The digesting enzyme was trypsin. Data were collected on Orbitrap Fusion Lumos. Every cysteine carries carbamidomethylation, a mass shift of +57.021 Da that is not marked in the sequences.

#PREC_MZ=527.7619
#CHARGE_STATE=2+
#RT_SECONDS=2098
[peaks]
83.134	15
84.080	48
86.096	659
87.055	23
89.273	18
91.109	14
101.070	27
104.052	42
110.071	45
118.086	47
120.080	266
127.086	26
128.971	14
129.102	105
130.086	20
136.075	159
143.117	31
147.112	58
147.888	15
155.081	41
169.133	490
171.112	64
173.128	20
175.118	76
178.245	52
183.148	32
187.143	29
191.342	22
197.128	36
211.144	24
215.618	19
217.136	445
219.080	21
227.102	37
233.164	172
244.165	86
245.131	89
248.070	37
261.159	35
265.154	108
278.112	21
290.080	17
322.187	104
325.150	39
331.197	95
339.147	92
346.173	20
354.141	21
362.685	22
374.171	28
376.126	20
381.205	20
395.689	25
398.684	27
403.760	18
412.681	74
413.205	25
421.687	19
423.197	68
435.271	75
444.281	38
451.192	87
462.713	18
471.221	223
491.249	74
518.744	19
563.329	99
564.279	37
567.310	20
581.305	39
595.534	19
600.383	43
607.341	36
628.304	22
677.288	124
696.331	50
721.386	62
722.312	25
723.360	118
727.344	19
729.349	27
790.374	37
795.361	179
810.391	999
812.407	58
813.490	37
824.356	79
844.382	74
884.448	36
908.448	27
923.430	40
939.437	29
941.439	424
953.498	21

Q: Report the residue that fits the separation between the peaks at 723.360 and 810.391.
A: The interval measures 87.031 and matches serine (S), residue mass 87.032.

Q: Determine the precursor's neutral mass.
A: The neutral mass is 1053.509 Da, from (m/z − 1.00728) × 2.

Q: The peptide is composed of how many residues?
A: Residues: 8.

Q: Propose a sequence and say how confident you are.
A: LMSCQIFR
How sure: 99%

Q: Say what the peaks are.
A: imm. L/I at 86.096, imm. Q at 101.070, imm. M at 104.052, imm. F at 120.080, y1 at 175.118, a2 at 217.136, int MS at 219.080, int IF-CO at 233.164, b2 at 245.131, int SC at 248.070, int IF at 261.159, y2 at 322.187, int SCQ at 376.126, y3 at 435.271, y7 2+ at 471.221, y4 at 563.329, y5 at 723.360, y6 at 810.391, y7 at 941.439

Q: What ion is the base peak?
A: That's y6 at m/z 810.391, in other words the last 6 residues (SCQIFR), charge 1+.

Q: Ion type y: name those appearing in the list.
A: y1, y2, y3, y4, y5, y6 and y7.

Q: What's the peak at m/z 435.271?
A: Assignment for m/z 435.271: y3, i.e. the last 3 residues (IFR), charge 1+.

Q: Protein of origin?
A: Peptidase (CLI71_03815, A0A2A6EGU5), residues 317 to 324 (other genes whose proteins hold it: 13).